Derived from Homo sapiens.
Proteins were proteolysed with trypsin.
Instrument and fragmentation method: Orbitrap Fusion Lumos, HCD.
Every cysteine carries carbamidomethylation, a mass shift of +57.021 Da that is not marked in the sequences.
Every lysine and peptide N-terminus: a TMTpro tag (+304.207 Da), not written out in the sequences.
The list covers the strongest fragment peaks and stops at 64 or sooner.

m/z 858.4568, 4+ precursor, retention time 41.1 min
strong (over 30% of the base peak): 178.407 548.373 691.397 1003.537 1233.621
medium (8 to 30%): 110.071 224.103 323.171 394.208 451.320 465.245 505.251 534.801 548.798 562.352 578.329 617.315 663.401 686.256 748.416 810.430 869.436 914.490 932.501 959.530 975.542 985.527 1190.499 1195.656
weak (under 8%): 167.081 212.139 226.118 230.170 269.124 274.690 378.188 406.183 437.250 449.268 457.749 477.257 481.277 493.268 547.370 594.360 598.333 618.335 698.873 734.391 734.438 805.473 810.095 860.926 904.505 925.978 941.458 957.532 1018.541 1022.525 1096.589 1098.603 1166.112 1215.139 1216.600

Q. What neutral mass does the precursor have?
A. 3429.798 Da, where the mass equals 4 times (m/z − 1.00728).

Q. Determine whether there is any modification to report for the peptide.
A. No, none to report.

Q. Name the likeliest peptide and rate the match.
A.
#1 GSLEGPSAPPQAALLPGNHVPNGCAADPK: high

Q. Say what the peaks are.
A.
- 451.32: y1
- 548.37: y2
- 274.69: y2++
- 663.40: y3
- 734.44: y4
- 805.47: y5
- 1022.53: y7
- 1233.62: y9
- 617.32: y9++
- 869.44: y14++
- 925.98: y15++
- 1166.11: y20++
- 810.10: y21+++
- 449.27: b2
- 562.35: b3
- 691.40: b4
- 748.42: b5
- 932.50: b7
- 1003.54: b8
- 1216.60: y9-NH3
- 860.93: y14-NH3++
- 914.49: b7-H2O
- 985.53: b8-H2O
- 904.51: a7
- 975.54: a8
- 226.12: internal PQ
- 269.12: internal PGN
- 323.17: internal PPQ
- 394.21: internal APPQ
- 406.18: internal PGNH
- 465.25: internal PPQAA
- 481.28: internal PQAAL
- 505.25: internal PGNHV
- 578.33: internal PPQAAL
- 594.36: internal PQAALL
- 110.07: Imm-H
- 810.43: y21+++ 13C

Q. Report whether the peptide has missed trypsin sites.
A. Zero.

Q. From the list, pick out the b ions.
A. b2, b3, b4, b5, b7 and b8.

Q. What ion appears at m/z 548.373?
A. Identity of m/z 548.373: y2 - the last 2 residues (PK), charge 1+.